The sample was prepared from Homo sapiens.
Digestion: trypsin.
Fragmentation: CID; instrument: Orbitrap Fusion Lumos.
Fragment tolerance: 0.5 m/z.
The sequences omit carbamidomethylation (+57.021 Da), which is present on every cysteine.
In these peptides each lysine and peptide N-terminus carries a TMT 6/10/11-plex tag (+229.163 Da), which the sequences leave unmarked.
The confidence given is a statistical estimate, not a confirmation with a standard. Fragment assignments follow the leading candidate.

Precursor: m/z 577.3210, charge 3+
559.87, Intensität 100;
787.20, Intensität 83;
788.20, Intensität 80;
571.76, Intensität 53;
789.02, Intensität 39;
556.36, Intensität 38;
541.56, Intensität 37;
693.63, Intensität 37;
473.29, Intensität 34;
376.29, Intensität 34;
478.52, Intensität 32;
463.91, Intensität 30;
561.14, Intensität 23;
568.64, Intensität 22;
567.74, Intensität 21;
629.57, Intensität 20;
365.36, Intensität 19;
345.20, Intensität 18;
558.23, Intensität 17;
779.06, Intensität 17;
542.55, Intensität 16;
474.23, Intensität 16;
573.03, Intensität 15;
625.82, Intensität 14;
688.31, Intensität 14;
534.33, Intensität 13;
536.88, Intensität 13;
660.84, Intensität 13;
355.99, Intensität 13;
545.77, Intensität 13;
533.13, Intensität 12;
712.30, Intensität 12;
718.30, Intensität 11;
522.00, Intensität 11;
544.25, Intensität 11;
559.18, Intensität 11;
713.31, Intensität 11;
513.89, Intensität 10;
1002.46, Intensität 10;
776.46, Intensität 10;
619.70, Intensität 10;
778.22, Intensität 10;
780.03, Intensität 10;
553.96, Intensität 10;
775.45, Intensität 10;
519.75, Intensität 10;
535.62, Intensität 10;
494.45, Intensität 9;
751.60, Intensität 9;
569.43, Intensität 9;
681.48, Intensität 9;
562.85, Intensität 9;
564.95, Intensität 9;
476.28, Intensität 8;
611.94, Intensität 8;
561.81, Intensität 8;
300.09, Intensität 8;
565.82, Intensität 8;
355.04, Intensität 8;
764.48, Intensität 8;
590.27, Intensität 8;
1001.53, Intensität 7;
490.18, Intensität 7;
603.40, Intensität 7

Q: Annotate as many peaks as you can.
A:
b1: 345.20
b4++: 365.36
y1: 376.29
y2: 473.29
b6++: 478.52
b7++: 522.00
b9++: 629.57
y4: 688.31
y10++: 693.63
b4-NH3: 712.30
y5: 775.45
y7: 1001.53

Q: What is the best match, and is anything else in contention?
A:
  DLDRPESQSPK, firm

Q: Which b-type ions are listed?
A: b1, b4, b6, b7 and b9.

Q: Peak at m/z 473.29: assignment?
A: The ion observed at m/z 473.29 is y2. It represents the last 2 residues (PK), charge 1+.

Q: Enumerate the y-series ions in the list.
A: y1, y2, y4, y5, y7 and y10.